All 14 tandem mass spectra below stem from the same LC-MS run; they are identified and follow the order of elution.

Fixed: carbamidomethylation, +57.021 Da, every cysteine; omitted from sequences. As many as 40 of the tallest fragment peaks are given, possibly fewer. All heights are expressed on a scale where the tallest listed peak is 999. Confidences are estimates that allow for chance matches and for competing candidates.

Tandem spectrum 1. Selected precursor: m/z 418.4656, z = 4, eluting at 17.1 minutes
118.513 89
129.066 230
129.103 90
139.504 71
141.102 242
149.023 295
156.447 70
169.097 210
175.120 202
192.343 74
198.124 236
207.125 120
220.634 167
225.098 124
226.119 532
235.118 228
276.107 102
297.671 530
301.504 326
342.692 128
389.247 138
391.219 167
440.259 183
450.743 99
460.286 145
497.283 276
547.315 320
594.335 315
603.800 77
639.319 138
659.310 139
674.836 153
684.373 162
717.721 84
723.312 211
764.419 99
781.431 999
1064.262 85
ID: PQPAANSSHPHSATLR 99%
Cleavages seen: 10 of 15
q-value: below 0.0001
Order taken from the database: P1-Q2, N6-H9, T14-L15
Interpreted peaks:
m/z 781.43: y7
m/z 226.12: b2
m/z 547.32: y5
m/z 141.10: internal PA-CO
m/z 198.12: a2
m/z 235.12: internal HP
m/z 169.10: internal PA
m/z 175.12: y1
m/z 391.22: y7++
m/z 684.37: y6
m/z 674.84: y13++
m/z 460.29: y4
m/z 389.25: y3
m/z 639.32: y12++
m/z 342.69: y6++
m/z 225.10: internal SH
m/z 207.13: internal HP-CO
m/z 450.74: y8-H2O++
m/z 603.80: y11++

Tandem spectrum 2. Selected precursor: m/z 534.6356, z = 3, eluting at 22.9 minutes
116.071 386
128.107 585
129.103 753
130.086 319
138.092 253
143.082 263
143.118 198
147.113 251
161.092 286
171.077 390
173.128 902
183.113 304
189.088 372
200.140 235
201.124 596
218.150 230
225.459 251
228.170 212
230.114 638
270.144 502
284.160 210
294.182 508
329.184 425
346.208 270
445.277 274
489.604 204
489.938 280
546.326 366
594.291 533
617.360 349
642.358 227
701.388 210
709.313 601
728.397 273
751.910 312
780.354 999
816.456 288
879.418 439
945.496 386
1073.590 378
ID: VTTQVKEAQATVQAK 99%
Cleavages seen: 11 of 14
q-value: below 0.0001
Order taken from the database: T3-V5, A8-Q9
Interpreted peaks:
m/z 173.13: a2
m/z 129.10: y1-H2O
m/z 230.11: internal TQ
m/z 201.12: b2
m/z 329.18: y3-NH3
m/z 945.50: y9
m/z 1073.59: y10
m/z 546.33: y5
m/z 617.36: y6
m/z 130.09: y1-NH3
m/z 751.91: y14++
m/z 183.11: b2-H2O
m/z 816.46: y8
m/z 445.28: y4
m/z 728.40: b14++
m/z 346.21: y3
m/z 147.11: y1
m/z 200.14: y2-H2O
m/z 218.15: y2
m/z 642.36: y12-NH3++
m/z 228.17: internal VK
m/z 701.39: y13++
m/z 284.16: b3-H2O

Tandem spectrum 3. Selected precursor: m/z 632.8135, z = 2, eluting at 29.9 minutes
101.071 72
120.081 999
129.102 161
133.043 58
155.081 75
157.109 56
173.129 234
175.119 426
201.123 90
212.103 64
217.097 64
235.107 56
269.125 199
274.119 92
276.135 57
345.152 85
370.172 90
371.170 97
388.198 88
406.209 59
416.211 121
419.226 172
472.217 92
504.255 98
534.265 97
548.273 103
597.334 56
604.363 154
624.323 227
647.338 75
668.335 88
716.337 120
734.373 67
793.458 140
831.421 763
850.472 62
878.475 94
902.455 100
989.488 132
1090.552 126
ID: AGFSAPSVEGQSK 99%
Cleavages seen: 7 of 12
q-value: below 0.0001
Order taken from the database: A1-F3, G10-K13
Interpreted peaks:
m/z 120.08: imm. F
m/z 831.42: y8
m/z 419.23: y4
m/z 129.10: y1-H2O
m/z 989.49: y10
m/z 416.21: y8++
m/z 548.27: y5
m/z 902.46: y9
m/z 345.15: b4-H2O
m/z 647.34: y6
m/z 101.07: a2
m/z 734.37: y7
m/z 217.10: internal FS-H2O
m/z 276.14: b3
m/z 235.11: internal FS

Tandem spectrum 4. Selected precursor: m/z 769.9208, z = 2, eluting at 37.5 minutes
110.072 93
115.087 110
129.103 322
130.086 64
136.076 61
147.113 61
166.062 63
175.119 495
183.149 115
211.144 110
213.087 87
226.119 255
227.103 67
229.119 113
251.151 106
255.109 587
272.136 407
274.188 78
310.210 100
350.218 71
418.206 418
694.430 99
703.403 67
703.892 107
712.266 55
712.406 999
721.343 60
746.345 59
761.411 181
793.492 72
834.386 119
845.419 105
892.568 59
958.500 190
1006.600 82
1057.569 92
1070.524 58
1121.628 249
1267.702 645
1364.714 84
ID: DRPLVIVVNDNER 99%
Cleavages seen: 10 of 12
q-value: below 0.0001
Order taken from the database: P3-L4, N11-E12
Interpreted peaks:
m/z 712.41: y12++
m/z 1267.70: y11
m/z 255.11: b2-NH3
m/z 175.12: y1
m/z 418.21: y3
m/z 272.14: b2
m/z 1121.63: b10
m/z 958.50: y8
m/z 761.41: prec-NH3++
m/z 183.15: internal PL-CO
m/z 211.14: internal PL
m/z 703.89: y12-NH3++
m/z 845.42: y7
m/z 694.43: b6
m/z 1057.57: y9
m/z 1364.71: b12
m/z 1006.60: b9
m/z 793.49: b7
m/z 703.40: y12-H2O++
m/z 892.57: b8
m/z 746.35: y6

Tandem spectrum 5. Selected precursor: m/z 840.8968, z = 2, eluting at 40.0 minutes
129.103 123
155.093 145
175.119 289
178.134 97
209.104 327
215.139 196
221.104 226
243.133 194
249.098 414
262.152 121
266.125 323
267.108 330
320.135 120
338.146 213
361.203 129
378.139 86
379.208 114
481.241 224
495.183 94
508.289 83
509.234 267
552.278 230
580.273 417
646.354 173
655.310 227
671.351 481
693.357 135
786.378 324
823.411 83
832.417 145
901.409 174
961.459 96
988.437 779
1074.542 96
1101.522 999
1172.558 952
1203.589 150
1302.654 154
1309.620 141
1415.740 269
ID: LEEHALSDDYFVSR 99%
Cleavages seen: 11 of 13
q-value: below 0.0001
Order taken from the database: L1-E2, F11-V12
Interpreted peaks:
m/z 1101.52: y9
m/z 1172.56: y10
m/z 988.44: y8
m/z 671.35: y5
m/z 580.27: b5
m/z 249.10: internal EH-H2O
m/z 267.11: internal EH
m/z 209.10: internal HA
m/z 786.38: y6
m/z 175.12: y1
m/z 509.23: b4
m/z 552.28: a5
m/z 655.31: y11++
m/z 481.24: a4
m/z 338.15: internal EHA
m/z 215.14: a2
m/z 243.13: b2
m/z 901.41: y7
m/z 1309.62: y11
m/z 693.36: b6
m/z 262.15: y2
m/z 320.14: internal EHA-H2O
m/z 508.29: y4

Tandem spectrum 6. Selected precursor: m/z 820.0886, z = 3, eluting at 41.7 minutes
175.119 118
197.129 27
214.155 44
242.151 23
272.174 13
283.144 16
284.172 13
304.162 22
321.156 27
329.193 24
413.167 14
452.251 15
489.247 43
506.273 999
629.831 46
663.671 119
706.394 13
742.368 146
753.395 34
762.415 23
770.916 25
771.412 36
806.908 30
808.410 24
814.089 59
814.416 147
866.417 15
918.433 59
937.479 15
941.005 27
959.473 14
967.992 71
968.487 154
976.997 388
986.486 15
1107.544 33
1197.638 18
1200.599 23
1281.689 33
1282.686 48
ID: QLLDGYRPGAEALRPEADPAYR 90%
Cleavages seen: 6 of 21
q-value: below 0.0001
Order taken from the database: Q1-L2, L3-R7, P8-E11, A12-R14, P15-D18, P19-Y21
Interpreted peaks:
m/z 506.27: y4
m/z 977.00: b18++
m/z 968.49: b18-NH3++
m/z 814.42: prec-NH3+++
m/z 175.12: y1
m/z 967.99: b18-H2O++
m/z 814.09: prec-H2O+++
m/z 918.43: y8
m/z 629.83: y11++
m/z 214.16: a2
m/z 489.25: y4-NH3
m/z 771.41: b14++ M+1
m/z 806.91: y15++
m/z 321.16: y2-NH3
m/z 770.92: b14++
m/z 242.15: b2
m/z 1200.60: b11
m/z 986.49: y18-NH3++
m/z 452.25: b4-H2O
m/z 413.17: internal PEAD

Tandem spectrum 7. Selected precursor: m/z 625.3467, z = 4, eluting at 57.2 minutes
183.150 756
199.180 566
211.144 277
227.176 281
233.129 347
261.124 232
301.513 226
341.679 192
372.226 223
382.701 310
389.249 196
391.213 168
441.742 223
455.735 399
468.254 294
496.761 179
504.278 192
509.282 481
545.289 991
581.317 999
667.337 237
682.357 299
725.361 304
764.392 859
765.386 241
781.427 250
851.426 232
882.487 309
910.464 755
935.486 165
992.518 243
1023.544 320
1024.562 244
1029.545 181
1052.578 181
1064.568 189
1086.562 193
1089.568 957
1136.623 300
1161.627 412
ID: IGPTGRPLPYFPIPGPLTDHGPAK 90%
Cleavages seen: 7 of 23
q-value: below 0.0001
Order taken from the database: I1-Y10, F11-I13, P16-L17, T18-D19, G21-K24
Interpreted peaks:
m/z 545.29: y11++
m/z 1089.57: y11
m/z 509.28: y5
m/z 725.36: y7
m/z 468.25: y9++
m/z 992.52: y10
m/z 372.23: y4
m/z 1052.58: b10
m/z 496.76: y10++
m/z 935.49: y9

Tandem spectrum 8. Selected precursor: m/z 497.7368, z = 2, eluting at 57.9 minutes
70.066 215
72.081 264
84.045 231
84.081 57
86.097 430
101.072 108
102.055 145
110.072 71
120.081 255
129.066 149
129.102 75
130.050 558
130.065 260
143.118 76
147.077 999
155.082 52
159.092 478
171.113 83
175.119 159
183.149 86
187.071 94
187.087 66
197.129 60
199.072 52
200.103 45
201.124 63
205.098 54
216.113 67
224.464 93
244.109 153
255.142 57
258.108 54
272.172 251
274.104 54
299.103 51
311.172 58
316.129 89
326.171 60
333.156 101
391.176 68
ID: AGESLFGWQ 95%
Cleavages seen: 4 of 8
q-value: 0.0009
Order taken from the database: A1-G2, S4-G7
Interpreted peaks:
m/z 147.08: y1
m/z 130.05: y1-NH3
m/z 159.09: imm. W
m/z 86.10: imm. L/I
m/z 120.08: imm. F
m/z 84.05: imm. E-H2O
m/z 244.11: internal GW
m/z 129.07: b2
m/z 102.06: imm. E
m/z 101.07: a2
m/z 333.16: y2
m/z 187.07: internal GE
m/z 316.13: y2-NH3
m/z 391.18: internal FGW
m/z 216.11: internal GW-CO
m/z 201.12: internal SL
m/z 205.10: internal FG
m/z 258.11: b3
m/z 274.10: internal GES

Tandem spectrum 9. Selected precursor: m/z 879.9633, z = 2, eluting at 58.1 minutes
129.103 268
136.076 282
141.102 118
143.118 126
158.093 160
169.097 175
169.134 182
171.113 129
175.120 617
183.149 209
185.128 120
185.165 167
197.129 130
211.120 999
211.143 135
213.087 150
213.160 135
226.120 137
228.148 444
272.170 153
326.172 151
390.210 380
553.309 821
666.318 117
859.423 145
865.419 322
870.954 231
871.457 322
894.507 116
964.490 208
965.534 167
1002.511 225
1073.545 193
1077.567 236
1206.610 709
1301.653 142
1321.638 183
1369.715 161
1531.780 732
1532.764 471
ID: ARPIDELVAQFESGAR 99%
Cleavages seen: 10 of 15
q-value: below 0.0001
Order taken from the database: A1-R2, P3-I4, F11-E12, S13-A15
Interpreted peaks:
m/z 211.12: b2-NH3
m/z 553.31: b5
m/z 1531.78: y14
m/z 1206.61: y11
m/z 175.12: y1
m/z 228.15: b2
m/z 390.21: y4
m/z 865.42: y8
m/z 871.46: prec-NH3++
m/z 1077.57: y10
m/z 870.95: prec-H2O++
m/z 183.15: internal PI-CO
m/z 964.49: y9
m/z 1321.64: y12
m/z 965.53: b9
m/z 185.17: internal LV-CO
m/z 1369.72: b12
m/z 158.09: y1-NH3
m/z 326.17: internal PID
m/z 213.16: internal LV
m/z 211.14: internal PI
m/z 171.11: internal VA
m/z 143.12: internal VA-CO
m/z 666.32: y6
m/z 894.51: b8

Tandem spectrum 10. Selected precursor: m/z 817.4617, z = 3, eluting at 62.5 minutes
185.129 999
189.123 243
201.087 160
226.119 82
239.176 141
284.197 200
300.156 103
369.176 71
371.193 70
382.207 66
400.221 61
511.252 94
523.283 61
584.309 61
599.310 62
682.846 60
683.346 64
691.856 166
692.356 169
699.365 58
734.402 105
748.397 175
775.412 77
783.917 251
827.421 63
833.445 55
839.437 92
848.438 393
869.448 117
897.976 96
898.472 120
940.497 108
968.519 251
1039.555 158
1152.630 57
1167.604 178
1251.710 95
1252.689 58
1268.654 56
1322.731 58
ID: ALVPGATADRTVVAQTGGLAEVAIAV 90%
Cleavages seen: 8 of 25
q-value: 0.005
Order taken from the database: A1-L2, P4-V12, Q15-G18, L19-V22, A23-I24, A25-V26
Interpreted peaks:
m/z 185.13: b2
m/z 189.12: y2
m/z 284.20: b3
m/z 1039.56: b22++
m/z 300.16: internal AEV
m/z 1251.71: b13
m/z 226.12: internal PGA
m/z 371.19: internal GLAE
m/z 400.22: internal VAQT
m/z 1322.73: b14
m/z 1152.63: b12
m/z 833.45: b18++

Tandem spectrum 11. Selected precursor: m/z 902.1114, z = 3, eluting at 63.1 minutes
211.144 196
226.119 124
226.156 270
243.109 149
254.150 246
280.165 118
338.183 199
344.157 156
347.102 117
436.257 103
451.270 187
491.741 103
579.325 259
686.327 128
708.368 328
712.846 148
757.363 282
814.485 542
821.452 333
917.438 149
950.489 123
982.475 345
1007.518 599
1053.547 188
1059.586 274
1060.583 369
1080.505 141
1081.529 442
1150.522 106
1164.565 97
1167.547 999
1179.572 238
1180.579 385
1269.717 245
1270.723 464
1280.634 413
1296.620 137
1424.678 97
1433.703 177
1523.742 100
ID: IDWDRAPQVTNQLCGEIEQLYR 99%
Cleavages seen: 12 of 21
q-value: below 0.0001
Order taken from the database: I1-R5, P7-Q8, V9-Q12, Y21-R22
Interpreted peaks:
m/z 1167.55: y9
m/z 1007.52: y8
m/z 1280.63: y10
m/z 982.48: b8
m/z 821.45: y6
m/z 708.37: y5
m/z 757.36: b6
m/z 579.33: y4
m/z 338.18: y2
m/z 451.27: y3
m/z 344.16: internal TNQ
m/z 243.11: internal NQ
m/z 917.44: y15-NH3++
m/z 712.85: b12++
m/z 686.33: b5
m/z 226.12: internal PQ
m/z 950.49: y7
m/z 347.10: internal CGE
m/z 1150.52: y9-NH3
m/z 491.74: b8++
Another precursor seems to contribute: KANETIMEYVPGVPISASPPAIAFAK [z=3] - y4 436.26, y8 814.49, y11 1059.59, b9 1080.51, b10 1179.57, y13 1269.72

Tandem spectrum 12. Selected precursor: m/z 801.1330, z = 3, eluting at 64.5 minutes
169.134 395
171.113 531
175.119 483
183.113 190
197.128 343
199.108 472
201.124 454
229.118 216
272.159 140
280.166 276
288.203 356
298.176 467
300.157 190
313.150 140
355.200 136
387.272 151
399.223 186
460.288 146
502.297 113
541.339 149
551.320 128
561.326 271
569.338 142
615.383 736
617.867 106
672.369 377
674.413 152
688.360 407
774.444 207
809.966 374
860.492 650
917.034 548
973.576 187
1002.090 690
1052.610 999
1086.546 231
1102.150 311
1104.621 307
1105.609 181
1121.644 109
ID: TPVTGLLTAAELLPPGRPTELVR 99%
Cleavages seen: 13 of 22
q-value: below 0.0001
Order taken from the database: T1-P2, A10-E11, P14-E20, L21-V22
Interpreted peaks:
m/z 1052.61: y20++
m/z 1002.09: y19++
m/z 860.49: y16++
m/z 917.03: y17++
m/z 171.11: a2
m/z 175.12: y1
m/z 199.11: b2
m/z 298.18: b3
m/z 201.12: internal VT
m/z 169.13: internal PV-CO
m/z 809.97: y15++
m/z 197.13: internal PV
m/z 1102.15: y21++
m/z 1104.62: y10-NH3
m/z 280.17: b3-H2O
m/z 561.33: y10++
m/z 774.44: y14++
m/z 183.11: internal VT-H2O
m/z 973.58: y18++
m/z 399.22: b4
m/z 674.41: y12++
m/z 387.27: y3
m/z 272.16: internal TGL
m/z 355.20: internal PVTG
m/z 551.32: b6-H2O
m/z 1121.64: y10
m/z 617.87: y11++

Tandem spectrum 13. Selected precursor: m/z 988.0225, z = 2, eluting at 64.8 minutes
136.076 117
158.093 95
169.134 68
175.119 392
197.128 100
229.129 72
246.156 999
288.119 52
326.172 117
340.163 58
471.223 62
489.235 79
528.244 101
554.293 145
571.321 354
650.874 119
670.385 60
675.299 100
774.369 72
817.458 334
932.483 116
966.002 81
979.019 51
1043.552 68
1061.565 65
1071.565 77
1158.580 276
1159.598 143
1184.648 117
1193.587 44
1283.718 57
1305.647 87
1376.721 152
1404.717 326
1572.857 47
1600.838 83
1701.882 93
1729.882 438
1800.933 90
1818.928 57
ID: [Gln->pyro-Glu]-QIYTGEVLRDFVPVEAR 99%
Cleavages seen: 10 of 16
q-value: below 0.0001
Order taken from the database: Q1-T4, G5-E6, L8-R9, P13-V14
Interpreted peaks:
m/z 246.16: y2
m/z 1729.88: b15
m/z 175.12: y1
m/z 571.32: y5
m/z 817.46: y7
m/z 1404.72: b12
m/z 1158.58: b10
m/z 1376.72: a12
m/z 554.29: y5-NH3
m/z 650.87: y11++
m/z 136.08: imm. Y
m/z 1184.65: y10-NH3
m/z 326.17: internal PVE
m/z 932.48: y8
m/z 528.24: b5-H2O
m/z 197.13: a2
m/z 675.30: b6
m/z 158.09: y1-NH3
m/z 1701.88: a15
m/z 1800.93: b16
m/z 1305.65: b11
m/z 1600.84: b14
m/z 489.24: b4
m/z 1071.57: y9-NH3
m/z 229.13: y2-NH3
m/z 774.37: b7
m/z 1043.55: b9
m/z 471.22: b4-H2O
m/z 670.39: y6
m/z 1283.72: y11-NH3
m/z 288.12: internal TGE
m/z 979.02: prec-H2O++

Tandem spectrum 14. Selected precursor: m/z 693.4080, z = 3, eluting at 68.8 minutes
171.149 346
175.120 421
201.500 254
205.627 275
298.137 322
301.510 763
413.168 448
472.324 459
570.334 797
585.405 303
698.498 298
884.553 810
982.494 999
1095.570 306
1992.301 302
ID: RLATGAPAEDLVDALLLLAR 90%
Cleavages seen: 8 of 19
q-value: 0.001
Order taken from the database: R1-A6, P7-D10, D13-A14, L17-A19
Interpreted peaks:
m/z 982.49: b10
m/z 884.55: y8
m/z 570.33: b6
m/z 472.32: y4
m/z 413.17: internal PAED
m/z 175.12: y1
m/z 298.14: internal PAE
m/z 1095.57: b11
m/z 585.41: y5
m/z 698.50: y6

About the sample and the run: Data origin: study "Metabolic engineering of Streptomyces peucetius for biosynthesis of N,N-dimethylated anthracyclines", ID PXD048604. The sample comes from Streptomyces peucetius subsp. caesius. Cleaved with trypsin. Data were collected with HCD fragmentation on Q Exactive HF.